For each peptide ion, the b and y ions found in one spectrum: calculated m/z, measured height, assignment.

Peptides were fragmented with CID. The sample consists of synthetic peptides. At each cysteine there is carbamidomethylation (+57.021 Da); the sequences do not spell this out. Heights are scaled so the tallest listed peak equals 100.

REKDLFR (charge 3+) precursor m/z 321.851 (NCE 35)
175.119	24	y1
207.627	3	b3^2+
218.139	9	y3^2+
265.140	100	b4^2+
275.653	7	y4^2+
286.151	31	b2
339.700	7	y5^2+
395.216	3	b6^2+
404.222	7	y6^2+
414.246	51	b3
435.271	66	y3
529.273	15	b4
550.298	29	y4

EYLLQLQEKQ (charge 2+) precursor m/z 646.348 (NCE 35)
275.171	34	y2
293.113	16	b2
323.182	3	y5^2+
387.211	12	y6^2+
404.214	38	y3
406.197	31	b3
443.753	16	y7^2+
500.295	44	y8^2+
519.281	84	b4
532.273	81	y4
573.314	56	b9^2+
581.827	50	y9^2+
760.424	34	b6
773.415	100	y6
886.499	62	y7
888.483	25	b7
999.583	72	y8
1017.525	34	b8
1145.620	62	b9
1162.647	9	y9

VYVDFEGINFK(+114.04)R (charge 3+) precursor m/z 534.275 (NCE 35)
175.119	2	y1
263.139	36	b2
282.666	1	y3^2+
339.688	6	y4^2+
362.207	5	b3
396.230	1	y5^2+
417.257	6	y2
424.741	6	y6^2+
477.234	3	b4
489.262	3	y7^2+
562.796	20	y8^2+
564.325	8	y3
620.309	61	y9^2+
624.303	1	b5
669.844	100	y10^2+
678.368	20	y4
751.375	59	y11^2+
753.345	2	b6
791.452	1	y5
810.367	9	b7
848.474	6	y6
923.451	2	b8
977.516	1	y7

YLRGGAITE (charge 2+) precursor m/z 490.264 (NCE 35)
148.060	12	y1
249.108	67	y2
277.155	3	b2
352.190	3	y7^2+
362.192	4	y3
366.214	2	b7^2+
408.732	1	y8^2+
416.737	35	b8^2+
433.256	7	b3
547.299	4	b5
618.336	9	b6
703.373	12	y7
731.420	100	b7
832.468	42	b8